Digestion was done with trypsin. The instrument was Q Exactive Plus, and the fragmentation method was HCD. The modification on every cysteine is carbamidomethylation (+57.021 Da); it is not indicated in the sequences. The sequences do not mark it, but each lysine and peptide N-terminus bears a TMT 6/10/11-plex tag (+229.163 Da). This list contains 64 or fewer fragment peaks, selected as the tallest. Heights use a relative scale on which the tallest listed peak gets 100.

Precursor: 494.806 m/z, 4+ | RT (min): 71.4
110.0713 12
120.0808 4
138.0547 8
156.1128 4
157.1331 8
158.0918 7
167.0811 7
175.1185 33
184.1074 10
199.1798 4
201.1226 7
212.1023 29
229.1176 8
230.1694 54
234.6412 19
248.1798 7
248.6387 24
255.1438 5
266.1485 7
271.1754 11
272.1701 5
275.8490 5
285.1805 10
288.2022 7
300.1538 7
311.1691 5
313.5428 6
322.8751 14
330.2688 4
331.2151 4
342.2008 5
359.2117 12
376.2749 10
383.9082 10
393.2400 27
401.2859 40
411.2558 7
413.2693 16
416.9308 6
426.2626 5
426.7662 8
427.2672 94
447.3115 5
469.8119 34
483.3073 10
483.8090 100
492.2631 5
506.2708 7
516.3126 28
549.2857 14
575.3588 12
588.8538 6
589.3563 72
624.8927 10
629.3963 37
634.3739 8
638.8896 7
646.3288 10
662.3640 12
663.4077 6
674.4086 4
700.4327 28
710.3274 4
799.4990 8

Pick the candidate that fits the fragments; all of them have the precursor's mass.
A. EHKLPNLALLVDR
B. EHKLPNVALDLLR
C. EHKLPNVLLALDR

Choice B (EHKLPNVALDLLR). Ion types: b and y; matched: 10 for A, 18 for B and 13 for C.

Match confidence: 99%
Peak identities: y(1) 175.1185; y(2) 288.2022; y(3) 401.2859; y(4) 516.3126; y(5) 629.3963; y(6) 700.4327; y(7) 799.4990; b(1) 359.2117; b(2)²⁺ 248.6387; b(3)²⁺ 427.2672; b(3)³⁺ 285.1805; b(4)²⁺ 483.8090; b(4)³⁺ 322.8751; b(6)²⁺ 589.3563; b(6)³⁺ 393.2400; b(7)²⁺ 638.8896; b(7)³⁺ 426.2626; b(8)²⁺ 674.4086; y(1)-NH3 158.0918; y(2)-NH3 271.1754; a(1) 331.2151; PN-CO internal 184.1074; LD-CO internal 201.1226; PN internal 212.1023; LD internal 229.1176; ALD internal 300.1538; PNV internal 311.1691; LDL internal 342.2008; Imm-H 110.0713; whole tag 230.1694